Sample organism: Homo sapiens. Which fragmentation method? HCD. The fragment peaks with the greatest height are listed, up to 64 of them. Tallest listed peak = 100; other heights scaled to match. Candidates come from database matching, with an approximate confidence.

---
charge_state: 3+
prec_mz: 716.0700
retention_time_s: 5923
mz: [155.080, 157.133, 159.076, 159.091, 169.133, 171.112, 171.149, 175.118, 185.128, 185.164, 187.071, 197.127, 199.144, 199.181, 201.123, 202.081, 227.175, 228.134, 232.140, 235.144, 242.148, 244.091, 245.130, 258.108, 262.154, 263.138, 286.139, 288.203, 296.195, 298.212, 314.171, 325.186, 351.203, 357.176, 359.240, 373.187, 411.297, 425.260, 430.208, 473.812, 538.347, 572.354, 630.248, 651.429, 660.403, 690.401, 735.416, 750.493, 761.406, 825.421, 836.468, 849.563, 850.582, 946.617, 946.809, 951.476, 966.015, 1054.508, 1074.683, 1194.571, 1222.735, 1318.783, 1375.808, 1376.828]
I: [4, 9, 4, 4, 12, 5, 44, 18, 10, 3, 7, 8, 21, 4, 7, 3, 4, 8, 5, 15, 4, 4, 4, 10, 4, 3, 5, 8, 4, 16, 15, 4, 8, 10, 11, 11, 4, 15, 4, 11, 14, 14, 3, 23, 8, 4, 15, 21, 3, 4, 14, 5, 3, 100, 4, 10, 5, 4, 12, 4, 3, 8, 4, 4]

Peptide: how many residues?
20 amino acid residues.

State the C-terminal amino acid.
Arginine, R.

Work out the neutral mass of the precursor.
Mass (neutral) 2145.188 Da, computed as (m/z − 1.00728) × 3.

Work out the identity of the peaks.
175.12 y1, 288.20 y2, 425.26 y3, 538.35 y4, 651.43 y5, 750.49 y6, 849.56 y7, 946.62 y8, 473.81 y8^2, 1074.68 y9, 1318.78 y11, 1375.81 y12, 199.14 b2, 314.17 b3, 966.02 y18-NH3^2, 171.15 a2, 155.08 int(GP), 159.08 int(DA-CO), 169.13 int(PV-CO), 187.07 int(DA), 197.13 int(PV), 199.18 int(LL-CO), 202.08 int(NS), 227.18 int(LL), 258.11 int(DAA), 286.14 int(VDA), 296.20 int(PVV), 325.19 int(QPV), 357.18 int(VDAA), 373.19 int(PFQ), 430.21 int(GPFQ)

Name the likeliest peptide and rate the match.
VVDAANSNGPFQPVVLLHIR
Certainty: 0.90

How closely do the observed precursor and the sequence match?
The deviation from the calculated m/z of 716.0638 is +8.7 ppm.